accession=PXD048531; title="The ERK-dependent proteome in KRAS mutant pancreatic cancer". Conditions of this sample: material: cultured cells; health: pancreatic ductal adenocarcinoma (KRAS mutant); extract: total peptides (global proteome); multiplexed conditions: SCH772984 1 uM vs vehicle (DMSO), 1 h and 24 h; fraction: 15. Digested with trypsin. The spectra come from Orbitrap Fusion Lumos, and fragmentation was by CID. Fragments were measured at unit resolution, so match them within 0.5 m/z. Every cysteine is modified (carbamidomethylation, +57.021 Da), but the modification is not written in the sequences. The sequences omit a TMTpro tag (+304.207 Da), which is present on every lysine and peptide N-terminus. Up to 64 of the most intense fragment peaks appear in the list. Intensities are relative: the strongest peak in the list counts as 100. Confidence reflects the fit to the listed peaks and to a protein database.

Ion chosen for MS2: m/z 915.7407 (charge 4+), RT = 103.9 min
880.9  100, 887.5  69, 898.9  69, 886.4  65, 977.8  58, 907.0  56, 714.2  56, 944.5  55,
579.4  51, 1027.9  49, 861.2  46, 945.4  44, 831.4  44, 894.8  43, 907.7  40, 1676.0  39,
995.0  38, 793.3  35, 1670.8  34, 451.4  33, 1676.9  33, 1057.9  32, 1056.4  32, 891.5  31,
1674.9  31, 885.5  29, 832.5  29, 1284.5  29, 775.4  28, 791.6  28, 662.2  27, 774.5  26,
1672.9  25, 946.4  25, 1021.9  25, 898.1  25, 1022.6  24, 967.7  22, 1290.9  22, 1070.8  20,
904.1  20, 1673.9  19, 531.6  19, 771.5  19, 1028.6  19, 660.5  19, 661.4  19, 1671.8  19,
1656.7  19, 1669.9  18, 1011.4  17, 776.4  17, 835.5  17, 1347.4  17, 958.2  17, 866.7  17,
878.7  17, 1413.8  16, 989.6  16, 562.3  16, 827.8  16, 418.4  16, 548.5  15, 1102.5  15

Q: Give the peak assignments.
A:
- y1, 451.4
- y2, 579.4
- y3-H2O, 660.5
- b7(2+), 714.2
- b8(2+), 771.5
- y4, 793.3
- b9(2+), 835.5
- b2-H2O, 866.7
- b12(2+), 958.2
- y6 or y14(2+), 967.7
- b13(2+), 1021.9
- b14(2+), 1102.5
- b17(2+), 1290.9
- b18(2+), 1347.4
- b9, 1669.9

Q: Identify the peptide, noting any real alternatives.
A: KFTSQLLDQGTSQCYDVLSSDVQK (confidence 99%)

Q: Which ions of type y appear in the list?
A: y1, y2 and y4.